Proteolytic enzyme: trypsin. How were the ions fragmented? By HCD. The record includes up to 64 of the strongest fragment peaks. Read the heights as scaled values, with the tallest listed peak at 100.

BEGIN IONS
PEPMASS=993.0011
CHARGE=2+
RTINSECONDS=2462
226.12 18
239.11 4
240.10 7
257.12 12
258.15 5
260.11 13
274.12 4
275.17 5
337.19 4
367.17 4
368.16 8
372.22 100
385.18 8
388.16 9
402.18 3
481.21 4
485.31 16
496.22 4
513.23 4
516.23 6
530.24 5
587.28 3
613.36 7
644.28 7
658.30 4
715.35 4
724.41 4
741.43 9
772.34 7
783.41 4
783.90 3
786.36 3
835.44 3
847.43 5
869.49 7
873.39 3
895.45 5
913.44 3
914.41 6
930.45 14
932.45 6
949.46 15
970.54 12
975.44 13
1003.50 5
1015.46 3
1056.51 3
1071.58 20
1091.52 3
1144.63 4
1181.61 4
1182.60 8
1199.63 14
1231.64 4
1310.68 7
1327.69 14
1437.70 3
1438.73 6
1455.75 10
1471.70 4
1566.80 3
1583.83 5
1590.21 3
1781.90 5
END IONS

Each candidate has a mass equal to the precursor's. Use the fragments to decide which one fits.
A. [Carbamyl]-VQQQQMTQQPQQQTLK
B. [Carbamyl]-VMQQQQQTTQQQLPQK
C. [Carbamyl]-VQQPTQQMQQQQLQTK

Candidate B.

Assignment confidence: 99%
Ion assignments:
275.17,y2
372.22,y3
485.31,y4
613.36,y5
741.43,y6
869.49,y7
970.54,y8
1071.58,y9
1199.63,y10
1327.69,y11
1455.75,y12
1583.83,y13
274.12,b2
402.18,b3
530.24,b4
658.30,b5
786.36,b6
914.41,b7
1015.46,b8
258.15,y2-17
724.41,y6-17
1182.60,y10-17
1310.68,y11-17
1438.73,y12-17
1566.80,y13-17
783.41,y13-18(2+)
783.90,y13-17(2+)
847.43,y14-18(2+)
913.44,y15-17(2+)
226.12,int PQ
257.12,int QQ
260.11,int MQ
385.18,int QQQ
388.16,int MQQ
516.23,int MQQQ